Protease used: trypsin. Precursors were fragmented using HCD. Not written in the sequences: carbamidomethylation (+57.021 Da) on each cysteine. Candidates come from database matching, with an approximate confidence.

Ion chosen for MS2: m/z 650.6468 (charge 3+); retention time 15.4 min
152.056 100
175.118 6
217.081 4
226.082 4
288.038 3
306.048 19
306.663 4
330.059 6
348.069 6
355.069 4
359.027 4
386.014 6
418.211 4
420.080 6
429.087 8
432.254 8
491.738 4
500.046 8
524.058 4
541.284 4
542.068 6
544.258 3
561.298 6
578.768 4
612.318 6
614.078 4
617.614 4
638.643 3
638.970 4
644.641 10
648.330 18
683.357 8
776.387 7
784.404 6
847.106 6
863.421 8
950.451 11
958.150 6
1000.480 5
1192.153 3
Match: RQQQAATSESSQSEASVR
Probability correct: 99%
Mods: none
Molecular formula: C75H128N28O33
Theoretical neutral mass: 1948.9199 Da
Precursor error: -0.7 ppm
Matched intensity: 34%
Bond coverage: 11 of 17
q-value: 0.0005
Observed mass: 1948.919 Da
Identified fragments:
  175.118 y1
  432.254 y4
  561.298 y5
  648.330 y6
  776.387 y7
  863.421 y8
  950.451 y9
  541.284 b4
  612.318 b5
  306.663 b5++
  683.357 b6
  784.404 b7
  1000.480 b9
  544.258 b10++
  491.738 b9-H2O++
  578.768 b11-H2O++
  644.641 parent-H2O+++